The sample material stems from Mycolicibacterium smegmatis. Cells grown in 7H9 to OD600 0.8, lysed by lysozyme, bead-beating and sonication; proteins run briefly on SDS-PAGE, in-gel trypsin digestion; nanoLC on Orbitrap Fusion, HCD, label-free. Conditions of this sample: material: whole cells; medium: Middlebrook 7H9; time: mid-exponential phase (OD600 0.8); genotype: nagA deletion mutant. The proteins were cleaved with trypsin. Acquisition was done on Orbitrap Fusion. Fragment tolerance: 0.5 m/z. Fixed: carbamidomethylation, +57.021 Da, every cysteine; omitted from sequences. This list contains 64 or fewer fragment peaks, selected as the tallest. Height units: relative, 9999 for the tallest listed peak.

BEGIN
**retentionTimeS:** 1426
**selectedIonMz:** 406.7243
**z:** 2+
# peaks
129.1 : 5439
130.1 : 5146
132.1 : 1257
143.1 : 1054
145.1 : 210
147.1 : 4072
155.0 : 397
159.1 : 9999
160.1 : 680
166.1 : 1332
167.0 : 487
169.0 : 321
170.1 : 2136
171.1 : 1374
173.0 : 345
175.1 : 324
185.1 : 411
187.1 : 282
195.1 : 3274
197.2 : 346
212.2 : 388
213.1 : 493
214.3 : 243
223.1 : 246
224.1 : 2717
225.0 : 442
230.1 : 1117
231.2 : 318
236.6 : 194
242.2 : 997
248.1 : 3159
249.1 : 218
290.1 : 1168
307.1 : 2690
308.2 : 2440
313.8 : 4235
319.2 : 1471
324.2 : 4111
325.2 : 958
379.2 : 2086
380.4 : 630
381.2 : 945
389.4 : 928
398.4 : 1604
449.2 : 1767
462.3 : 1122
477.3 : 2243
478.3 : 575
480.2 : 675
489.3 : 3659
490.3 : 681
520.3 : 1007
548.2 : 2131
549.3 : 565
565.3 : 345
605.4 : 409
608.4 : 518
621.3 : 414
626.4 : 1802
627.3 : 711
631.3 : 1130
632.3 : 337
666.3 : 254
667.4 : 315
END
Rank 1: WHGLATK [0.99]
PTMs: none | Elemental formula: C38H57N11O9 | Precursor mass error: -0.0 ppm | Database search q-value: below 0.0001 | Protein's organism: Mycolicibacterium smegmatis | Neutral mass: 811.434 Da
Peak identities: 129.1 y1-H2O; 147.1 y1; 248.1 y2; 313.8 y6^2; 319.2 y3; 324.2 b2; 381.2 b3; 489.3 y5; 490.3 y5 M+1; 565.3 b5; 608.4 y6-H2O; 626.4 y6; 627.3 y6 M+1; 666.3 b6